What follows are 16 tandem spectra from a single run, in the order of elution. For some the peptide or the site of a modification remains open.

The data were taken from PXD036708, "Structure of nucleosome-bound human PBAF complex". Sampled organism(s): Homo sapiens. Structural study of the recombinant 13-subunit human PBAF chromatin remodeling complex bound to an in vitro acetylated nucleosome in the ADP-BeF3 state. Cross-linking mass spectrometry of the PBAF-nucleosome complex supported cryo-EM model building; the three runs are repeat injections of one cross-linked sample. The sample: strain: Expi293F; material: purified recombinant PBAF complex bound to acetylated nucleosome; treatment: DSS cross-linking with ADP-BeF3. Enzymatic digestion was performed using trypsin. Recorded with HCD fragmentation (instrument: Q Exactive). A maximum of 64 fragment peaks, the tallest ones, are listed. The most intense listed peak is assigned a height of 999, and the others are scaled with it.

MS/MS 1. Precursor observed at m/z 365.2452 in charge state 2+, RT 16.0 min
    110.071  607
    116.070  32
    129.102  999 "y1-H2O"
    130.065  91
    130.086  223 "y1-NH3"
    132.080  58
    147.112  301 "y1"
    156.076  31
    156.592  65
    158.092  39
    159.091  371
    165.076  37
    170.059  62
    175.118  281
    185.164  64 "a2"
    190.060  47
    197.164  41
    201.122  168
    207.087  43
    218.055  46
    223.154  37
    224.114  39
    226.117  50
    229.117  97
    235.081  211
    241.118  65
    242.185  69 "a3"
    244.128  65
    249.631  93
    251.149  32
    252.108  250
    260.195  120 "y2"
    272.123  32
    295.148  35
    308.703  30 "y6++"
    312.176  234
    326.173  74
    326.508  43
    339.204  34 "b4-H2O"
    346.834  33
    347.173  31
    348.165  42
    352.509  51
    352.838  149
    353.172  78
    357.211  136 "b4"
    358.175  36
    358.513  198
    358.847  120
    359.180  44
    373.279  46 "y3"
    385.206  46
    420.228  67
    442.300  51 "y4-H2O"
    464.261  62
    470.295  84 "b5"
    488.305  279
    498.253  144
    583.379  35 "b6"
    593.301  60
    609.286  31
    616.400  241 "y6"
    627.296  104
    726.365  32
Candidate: LVGSILK - 65% / ILGSVLK - 10% / ALTALLK - 10% / another sequence or form - 15%
Precursor neutral mass: 728.476 Da

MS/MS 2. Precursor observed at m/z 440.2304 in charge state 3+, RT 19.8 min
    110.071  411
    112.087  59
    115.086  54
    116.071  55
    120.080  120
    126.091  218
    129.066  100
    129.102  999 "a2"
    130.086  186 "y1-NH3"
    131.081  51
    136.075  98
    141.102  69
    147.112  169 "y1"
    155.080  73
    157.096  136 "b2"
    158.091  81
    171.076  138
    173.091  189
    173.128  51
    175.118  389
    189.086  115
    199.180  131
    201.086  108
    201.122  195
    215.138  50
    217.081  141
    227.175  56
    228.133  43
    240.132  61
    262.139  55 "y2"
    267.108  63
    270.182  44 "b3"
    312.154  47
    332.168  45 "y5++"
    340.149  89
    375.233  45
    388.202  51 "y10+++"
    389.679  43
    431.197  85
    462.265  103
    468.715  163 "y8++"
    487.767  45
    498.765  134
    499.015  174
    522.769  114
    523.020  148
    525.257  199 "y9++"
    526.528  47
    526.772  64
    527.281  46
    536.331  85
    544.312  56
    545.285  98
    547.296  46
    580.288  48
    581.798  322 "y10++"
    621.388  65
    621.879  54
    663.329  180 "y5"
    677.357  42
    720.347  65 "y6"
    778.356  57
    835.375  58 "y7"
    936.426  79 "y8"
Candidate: GVLLTDGSEK[+57.0215]DK - 50% / GVLLTDGSE[+57.0215]KDK - 15% / another sequence or form - 35%
Precursor neutral mass: 1317.669 Da

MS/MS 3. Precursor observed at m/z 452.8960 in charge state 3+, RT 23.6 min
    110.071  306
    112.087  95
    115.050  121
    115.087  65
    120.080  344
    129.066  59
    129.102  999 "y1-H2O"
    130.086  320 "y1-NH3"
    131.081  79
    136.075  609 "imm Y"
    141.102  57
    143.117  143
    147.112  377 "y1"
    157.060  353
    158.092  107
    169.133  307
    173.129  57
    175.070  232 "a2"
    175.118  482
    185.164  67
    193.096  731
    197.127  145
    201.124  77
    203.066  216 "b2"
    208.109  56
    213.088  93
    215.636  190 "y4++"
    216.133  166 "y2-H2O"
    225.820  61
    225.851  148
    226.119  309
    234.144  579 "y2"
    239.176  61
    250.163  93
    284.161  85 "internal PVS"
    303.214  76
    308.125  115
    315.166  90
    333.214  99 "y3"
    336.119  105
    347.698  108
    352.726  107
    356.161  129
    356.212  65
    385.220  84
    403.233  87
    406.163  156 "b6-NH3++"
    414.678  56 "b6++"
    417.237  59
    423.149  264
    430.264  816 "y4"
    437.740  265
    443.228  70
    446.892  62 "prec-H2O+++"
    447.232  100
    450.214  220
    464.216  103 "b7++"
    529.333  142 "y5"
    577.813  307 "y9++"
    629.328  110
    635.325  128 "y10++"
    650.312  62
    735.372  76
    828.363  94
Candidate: SDYYNK[+57.0215]VPVSK - 55% / another sequence or form - 45%
Precursor neutral mass: 1355.666 Da

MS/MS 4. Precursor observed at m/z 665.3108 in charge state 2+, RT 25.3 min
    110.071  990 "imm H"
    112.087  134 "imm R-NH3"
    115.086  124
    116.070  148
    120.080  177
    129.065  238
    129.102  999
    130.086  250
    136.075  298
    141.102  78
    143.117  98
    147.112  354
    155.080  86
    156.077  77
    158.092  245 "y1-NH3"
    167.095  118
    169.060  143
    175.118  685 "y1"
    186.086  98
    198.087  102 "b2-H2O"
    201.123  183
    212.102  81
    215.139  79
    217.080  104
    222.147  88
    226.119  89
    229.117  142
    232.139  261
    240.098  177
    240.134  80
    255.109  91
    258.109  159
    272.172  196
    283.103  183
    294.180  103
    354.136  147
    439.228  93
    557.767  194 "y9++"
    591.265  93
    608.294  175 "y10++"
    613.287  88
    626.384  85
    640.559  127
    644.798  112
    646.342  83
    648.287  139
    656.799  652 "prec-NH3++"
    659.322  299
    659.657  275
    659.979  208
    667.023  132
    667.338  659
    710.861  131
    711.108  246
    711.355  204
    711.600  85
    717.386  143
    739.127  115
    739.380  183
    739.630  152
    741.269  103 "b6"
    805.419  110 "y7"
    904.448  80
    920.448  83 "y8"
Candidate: NTH[+57.0215]DSEMLGLR - 75% / another sequence or form - 25%
Precursor neutral mass: 1328.607 Da

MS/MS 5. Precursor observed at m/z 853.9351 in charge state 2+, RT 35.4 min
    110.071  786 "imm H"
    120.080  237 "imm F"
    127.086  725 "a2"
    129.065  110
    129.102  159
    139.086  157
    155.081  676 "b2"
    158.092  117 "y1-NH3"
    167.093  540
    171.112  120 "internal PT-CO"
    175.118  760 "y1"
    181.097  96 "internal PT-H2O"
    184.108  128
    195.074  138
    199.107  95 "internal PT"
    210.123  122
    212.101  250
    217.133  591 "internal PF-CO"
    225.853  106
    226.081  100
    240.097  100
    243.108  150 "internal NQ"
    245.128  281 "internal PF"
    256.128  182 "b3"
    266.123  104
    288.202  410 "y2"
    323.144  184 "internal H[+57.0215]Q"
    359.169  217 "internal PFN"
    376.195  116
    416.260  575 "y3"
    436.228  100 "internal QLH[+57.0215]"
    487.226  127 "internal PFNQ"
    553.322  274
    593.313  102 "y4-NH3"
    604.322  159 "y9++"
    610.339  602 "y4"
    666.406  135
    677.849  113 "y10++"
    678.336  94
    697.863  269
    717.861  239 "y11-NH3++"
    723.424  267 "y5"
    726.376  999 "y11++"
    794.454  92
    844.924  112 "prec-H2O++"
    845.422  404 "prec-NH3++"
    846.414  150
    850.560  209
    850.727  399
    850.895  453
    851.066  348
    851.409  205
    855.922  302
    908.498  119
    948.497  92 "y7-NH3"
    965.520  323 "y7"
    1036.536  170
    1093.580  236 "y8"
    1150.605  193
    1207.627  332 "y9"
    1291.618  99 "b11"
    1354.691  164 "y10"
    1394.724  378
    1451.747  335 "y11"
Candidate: GPTPFNQNQLH[+57.0215]QLR - 75% / another sequence or form - 25%
Precursor neutral mass: 1705.856 Da

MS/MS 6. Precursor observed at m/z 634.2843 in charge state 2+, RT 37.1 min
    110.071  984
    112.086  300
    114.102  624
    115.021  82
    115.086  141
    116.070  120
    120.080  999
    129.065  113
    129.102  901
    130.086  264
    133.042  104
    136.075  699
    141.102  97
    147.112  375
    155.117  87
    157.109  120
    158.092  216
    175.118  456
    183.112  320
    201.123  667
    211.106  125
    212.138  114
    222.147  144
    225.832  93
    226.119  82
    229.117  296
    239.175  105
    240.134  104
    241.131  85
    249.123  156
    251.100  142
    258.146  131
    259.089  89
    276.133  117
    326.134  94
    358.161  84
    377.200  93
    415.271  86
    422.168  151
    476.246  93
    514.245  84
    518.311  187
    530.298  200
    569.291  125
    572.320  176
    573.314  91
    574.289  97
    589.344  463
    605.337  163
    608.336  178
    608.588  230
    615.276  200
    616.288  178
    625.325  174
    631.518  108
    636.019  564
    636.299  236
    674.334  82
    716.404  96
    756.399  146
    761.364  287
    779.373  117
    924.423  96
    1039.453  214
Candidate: not identified
Precursor neutral mass: 1266.554 Da

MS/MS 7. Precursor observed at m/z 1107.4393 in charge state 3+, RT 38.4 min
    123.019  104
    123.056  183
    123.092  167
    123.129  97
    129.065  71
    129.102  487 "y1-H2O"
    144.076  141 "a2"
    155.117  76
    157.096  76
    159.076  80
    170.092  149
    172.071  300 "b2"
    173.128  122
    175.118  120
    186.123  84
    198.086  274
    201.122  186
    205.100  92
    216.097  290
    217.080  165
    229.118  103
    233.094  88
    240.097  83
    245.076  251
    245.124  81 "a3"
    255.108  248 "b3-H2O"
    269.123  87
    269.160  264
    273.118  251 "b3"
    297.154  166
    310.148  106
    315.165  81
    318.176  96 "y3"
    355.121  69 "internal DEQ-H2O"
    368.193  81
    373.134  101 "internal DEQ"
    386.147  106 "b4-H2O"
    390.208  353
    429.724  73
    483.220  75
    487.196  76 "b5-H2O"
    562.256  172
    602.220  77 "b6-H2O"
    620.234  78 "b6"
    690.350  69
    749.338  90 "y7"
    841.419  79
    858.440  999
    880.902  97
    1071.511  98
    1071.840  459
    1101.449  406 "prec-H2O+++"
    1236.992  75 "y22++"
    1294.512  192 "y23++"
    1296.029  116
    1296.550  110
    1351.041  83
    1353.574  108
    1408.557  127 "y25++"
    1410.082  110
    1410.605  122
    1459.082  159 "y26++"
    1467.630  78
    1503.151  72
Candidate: [+57.0215]-GGTMTDLDEQEDESMETTGKDEDENSTGNK - 35% / another sequence or form - 65%
Precursor neutral mass: 3319.296 Da

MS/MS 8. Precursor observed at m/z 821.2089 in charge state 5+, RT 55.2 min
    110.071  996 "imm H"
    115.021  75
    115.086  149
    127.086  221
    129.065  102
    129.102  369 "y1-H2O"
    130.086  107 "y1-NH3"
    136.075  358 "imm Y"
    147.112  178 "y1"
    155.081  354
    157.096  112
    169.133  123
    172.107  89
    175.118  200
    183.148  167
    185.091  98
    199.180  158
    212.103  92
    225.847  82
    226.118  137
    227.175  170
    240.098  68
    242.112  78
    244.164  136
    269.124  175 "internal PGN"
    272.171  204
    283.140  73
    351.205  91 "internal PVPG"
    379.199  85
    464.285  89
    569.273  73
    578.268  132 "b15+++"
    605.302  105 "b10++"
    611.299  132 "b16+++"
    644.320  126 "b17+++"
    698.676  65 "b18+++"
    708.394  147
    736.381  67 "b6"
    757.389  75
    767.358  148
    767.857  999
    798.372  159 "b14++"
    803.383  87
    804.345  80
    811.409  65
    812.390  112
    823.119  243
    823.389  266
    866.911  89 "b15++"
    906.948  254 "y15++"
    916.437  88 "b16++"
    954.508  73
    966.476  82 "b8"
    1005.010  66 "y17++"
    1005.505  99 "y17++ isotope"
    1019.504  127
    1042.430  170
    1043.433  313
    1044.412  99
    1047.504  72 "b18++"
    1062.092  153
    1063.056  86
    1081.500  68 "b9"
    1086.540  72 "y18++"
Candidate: RH[+57.0215]QGTVTEDKNNASHVVYPVPGNLEEEEWVRPVMK - 30% / another sequence or form - 70%
Precursor neutral mass: 4101.008 Da

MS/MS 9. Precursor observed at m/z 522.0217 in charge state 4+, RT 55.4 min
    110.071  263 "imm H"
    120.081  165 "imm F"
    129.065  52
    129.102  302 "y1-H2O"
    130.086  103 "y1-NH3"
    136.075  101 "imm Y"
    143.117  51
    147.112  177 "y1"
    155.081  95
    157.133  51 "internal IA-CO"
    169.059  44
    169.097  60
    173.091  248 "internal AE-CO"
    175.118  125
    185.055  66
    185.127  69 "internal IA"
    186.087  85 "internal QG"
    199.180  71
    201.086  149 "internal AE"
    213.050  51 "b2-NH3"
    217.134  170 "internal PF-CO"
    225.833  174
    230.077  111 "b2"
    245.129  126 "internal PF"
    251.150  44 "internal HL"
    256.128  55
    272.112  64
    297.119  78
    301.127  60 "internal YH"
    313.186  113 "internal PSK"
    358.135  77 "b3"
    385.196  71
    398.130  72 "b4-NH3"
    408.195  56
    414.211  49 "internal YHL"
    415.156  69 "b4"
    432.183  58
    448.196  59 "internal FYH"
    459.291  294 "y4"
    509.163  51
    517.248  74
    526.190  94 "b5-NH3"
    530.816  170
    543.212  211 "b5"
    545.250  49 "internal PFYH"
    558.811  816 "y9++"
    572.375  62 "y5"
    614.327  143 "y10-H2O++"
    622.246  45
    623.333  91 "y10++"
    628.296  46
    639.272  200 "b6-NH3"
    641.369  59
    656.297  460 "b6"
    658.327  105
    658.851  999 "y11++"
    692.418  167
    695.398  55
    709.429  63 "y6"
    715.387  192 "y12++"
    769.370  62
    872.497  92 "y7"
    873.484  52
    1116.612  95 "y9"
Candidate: NN[+0.9840]QGQLIAEPFYHLPSKK - 85% / N[+0.9840]NQGQLIAEPFYHLPSKK - 15%
Precursor mass error: -5.5 ppm; Explained intensity: 77%; Bond coverage: 13 of 17; Precursor neutral mass: 2084.058 Da

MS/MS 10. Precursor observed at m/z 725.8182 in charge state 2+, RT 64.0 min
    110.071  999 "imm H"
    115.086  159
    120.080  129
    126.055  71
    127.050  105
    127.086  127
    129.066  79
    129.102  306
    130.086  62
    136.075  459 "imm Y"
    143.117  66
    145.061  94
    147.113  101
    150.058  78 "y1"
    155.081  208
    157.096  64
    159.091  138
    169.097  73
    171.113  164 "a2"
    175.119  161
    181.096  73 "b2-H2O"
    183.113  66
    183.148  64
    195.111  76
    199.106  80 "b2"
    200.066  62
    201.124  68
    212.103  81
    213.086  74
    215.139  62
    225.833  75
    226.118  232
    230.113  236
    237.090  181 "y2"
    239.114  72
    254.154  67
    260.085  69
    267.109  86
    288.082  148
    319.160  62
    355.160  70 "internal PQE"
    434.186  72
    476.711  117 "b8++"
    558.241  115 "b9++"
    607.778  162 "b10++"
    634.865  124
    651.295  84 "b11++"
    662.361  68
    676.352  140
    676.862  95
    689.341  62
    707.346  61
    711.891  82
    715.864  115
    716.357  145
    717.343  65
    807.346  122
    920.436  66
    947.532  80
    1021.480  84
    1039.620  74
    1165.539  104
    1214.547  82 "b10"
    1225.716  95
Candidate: TPQEVMEHYVSM - 50% / another sequence or form - 50%
Precursor neutral mass: 1449.622 Da

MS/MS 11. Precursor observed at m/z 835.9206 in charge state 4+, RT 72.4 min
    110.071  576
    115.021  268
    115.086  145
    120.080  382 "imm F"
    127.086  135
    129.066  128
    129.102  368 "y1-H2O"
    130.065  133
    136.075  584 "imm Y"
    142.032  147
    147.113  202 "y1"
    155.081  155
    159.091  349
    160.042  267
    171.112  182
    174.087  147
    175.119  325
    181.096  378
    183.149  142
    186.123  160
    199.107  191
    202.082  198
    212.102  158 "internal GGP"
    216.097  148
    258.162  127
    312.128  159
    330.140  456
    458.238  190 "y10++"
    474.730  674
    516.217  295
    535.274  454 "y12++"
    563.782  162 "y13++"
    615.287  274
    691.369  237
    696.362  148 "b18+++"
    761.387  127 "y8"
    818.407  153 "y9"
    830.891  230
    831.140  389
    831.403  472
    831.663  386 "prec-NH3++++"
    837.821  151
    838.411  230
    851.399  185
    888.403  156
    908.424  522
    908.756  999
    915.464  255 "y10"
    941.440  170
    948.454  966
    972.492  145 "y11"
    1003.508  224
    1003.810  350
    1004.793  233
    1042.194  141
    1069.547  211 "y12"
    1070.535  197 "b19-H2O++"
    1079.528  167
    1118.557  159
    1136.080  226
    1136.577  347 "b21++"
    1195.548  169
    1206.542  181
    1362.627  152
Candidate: RKELEQVC[+57.0215]N[+0.9840]PIISGLYQGAGGPGPGGFGAQGPK - 45% / RKELEQVC[+57.0215]NPIISGLYQGAGGPGPGGFGAQGPK isolated at M+1 - 15% / RKELEQVC[+57.0215]NPIISGLYQ[+0.9840]GAGGPGPGGFGAQGPK - 10% / RKELEQ[+0.9840]VC[+57.0215]NPIISGLYQGAGGPGPGGFGAQGPK - 5% / another sequence or form - 25%
Precursor neutral mass: 3339.653 Da

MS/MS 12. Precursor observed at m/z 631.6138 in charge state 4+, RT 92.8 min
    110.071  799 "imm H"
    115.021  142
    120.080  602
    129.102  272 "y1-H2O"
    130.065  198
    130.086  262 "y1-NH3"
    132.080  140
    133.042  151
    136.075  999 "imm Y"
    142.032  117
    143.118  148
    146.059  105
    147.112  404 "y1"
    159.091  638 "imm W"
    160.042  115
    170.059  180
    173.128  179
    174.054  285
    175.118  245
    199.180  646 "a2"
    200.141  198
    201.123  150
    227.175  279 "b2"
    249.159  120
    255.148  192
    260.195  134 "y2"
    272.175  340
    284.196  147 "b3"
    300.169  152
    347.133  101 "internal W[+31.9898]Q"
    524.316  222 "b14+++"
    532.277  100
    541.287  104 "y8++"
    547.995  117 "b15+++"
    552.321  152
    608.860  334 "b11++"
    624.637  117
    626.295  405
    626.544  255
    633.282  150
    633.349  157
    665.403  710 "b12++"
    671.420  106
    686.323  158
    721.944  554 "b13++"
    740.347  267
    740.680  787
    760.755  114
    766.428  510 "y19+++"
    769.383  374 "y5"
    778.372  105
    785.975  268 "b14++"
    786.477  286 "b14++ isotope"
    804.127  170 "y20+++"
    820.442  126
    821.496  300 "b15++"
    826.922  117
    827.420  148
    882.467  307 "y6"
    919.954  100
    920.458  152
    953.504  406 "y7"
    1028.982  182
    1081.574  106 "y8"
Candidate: LLGIHTQTRPVIIQALW[+31.9898]QYIK - 85% / another sequence or form - 15%
Precursor mass error: -4.4 ppm; Explained intensity: 56%; Bond coverage: 11 of 20; Precursor neutral mass: 2522.426 Da

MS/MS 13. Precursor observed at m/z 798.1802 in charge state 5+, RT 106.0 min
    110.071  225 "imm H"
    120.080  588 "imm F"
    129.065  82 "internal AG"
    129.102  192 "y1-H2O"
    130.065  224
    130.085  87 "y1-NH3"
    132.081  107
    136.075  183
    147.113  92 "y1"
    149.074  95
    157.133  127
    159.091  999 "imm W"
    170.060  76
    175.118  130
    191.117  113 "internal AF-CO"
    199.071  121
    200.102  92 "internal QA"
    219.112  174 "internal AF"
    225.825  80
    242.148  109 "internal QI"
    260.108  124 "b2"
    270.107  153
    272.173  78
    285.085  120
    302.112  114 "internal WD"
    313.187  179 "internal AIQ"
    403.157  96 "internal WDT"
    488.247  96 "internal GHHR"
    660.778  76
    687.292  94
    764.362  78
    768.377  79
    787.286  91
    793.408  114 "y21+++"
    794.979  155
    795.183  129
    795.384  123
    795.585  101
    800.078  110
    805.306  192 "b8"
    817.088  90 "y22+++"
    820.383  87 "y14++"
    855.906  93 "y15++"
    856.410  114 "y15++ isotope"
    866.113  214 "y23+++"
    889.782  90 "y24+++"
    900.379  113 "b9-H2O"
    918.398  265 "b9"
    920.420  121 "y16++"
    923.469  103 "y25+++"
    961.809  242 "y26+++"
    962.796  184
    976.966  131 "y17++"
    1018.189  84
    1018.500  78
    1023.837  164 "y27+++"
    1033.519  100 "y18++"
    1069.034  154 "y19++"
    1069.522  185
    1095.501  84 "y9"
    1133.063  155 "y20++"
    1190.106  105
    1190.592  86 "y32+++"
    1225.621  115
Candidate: MQGTN[+0.9840]GSQIWDTAFAIQALLEAGGHHRPEFSSC[+57.0215]LQK - 90%
Precursor mass error: -4.8 ppm; Explained intensity: 65%; Bond coverage: 19 of 35; Precursor neutral mass: 3985.865 Da

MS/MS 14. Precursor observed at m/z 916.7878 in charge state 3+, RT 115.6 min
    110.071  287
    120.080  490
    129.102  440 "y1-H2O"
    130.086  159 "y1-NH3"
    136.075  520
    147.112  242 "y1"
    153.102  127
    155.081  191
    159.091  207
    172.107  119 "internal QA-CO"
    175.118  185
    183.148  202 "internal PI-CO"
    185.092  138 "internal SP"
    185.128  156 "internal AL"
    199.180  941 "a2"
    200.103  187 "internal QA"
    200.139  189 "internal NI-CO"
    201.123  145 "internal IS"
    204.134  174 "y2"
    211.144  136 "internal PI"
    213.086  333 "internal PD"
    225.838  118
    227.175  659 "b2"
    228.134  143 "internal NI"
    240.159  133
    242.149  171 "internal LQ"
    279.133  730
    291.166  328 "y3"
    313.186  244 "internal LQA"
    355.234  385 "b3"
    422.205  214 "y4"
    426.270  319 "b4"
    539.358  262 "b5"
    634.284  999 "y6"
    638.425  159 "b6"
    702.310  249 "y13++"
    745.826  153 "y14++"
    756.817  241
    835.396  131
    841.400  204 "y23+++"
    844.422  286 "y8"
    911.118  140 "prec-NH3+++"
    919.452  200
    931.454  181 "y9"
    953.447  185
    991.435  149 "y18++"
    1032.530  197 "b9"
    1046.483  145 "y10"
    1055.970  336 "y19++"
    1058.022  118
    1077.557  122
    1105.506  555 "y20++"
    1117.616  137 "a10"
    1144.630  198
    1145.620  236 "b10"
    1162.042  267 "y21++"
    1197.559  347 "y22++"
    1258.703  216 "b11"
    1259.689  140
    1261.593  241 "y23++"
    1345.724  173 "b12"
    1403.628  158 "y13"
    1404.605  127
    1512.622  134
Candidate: LLQALVEENIISPMEDSPIPDMSGK + a sodium ion in place of a proton (+21.982 Da) (site open) - 90%
Precursor neutral mass: 2747.342 Da

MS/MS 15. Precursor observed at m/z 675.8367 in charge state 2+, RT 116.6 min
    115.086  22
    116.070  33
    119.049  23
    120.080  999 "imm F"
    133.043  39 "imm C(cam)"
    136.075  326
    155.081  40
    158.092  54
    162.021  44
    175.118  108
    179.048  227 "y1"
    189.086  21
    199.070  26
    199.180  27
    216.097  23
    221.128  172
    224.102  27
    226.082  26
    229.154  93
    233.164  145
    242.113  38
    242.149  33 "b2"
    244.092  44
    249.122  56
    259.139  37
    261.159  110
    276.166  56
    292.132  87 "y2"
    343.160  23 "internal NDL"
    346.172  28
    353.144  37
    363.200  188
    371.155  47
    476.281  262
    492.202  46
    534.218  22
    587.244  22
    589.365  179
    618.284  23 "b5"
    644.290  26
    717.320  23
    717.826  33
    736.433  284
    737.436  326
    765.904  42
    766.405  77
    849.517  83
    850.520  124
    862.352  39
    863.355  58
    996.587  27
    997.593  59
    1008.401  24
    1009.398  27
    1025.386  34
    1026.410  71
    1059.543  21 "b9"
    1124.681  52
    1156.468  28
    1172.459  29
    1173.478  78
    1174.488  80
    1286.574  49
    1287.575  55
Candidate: IQFNDLQSLLC[+57.0215] - 55% / another sequence or form - 45%
Precursor neutral mass: 1349.659 Da

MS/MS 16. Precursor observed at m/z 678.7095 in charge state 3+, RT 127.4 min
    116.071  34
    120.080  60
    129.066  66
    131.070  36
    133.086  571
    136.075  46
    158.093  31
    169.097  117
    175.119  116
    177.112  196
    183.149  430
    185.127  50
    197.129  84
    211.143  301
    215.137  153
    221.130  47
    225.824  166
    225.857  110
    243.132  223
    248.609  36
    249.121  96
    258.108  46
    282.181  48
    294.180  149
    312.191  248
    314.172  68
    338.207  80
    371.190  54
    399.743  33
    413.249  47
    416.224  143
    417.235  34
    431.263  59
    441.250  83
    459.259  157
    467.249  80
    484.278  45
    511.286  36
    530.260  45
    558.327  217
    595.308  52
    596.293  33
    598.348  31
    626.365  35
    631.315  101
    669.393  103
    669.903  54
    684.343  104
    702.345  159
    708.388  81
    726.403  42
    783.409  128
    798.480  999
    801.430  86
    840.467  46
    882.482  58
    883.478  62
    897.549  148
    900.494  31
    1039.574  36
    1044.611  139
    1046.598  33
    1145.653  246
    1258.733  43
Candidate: unknown
Precursor neutral mass: 2033.107 Da